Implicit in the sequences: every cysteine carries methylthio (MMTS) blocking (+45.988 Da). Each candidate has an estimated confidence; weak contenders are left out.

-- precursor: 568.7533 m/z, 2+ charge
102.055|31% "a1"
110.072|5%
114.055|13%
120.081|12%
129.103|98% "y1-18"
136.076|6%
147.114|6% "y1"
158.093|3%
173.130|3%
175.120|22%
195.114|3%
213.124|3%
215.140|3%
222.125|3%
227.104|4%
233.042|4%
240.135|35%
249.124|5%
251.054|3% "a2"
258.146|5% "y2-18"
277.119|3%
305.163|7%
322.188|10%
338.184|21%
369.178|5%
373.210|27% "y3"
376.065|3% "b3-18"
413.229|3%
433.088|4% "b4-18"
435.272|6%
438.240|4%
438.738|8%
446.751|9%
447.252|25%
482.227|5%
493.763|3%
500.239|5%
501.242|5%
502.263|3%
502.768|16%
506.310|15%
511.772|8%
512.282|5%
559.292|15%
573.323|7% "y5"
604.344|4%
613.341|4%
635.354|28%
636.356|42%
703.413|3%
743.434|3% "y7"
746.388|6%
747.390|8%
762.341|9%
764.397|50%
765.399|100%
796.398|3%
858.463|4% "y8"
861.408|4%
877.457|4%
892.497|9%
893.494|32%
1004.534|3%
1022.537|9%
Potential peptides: {"ECDGITVPEK": "90%"}
Modifications: only the fixed ones
Intensity explained: 23%
Backbone bonds with an ion: 5 of 9
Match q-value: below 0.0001
Residues whose order the peaks leave open: E1-C2, G4-I5, T6-V7, P8-E9

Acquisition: This sample is of Saccharomyces cerevisiae origin. Sample conditions: material: mitochondria; method: Orbitrap Exploris 480, DDA positive mode. Protease for the digest: trypsin.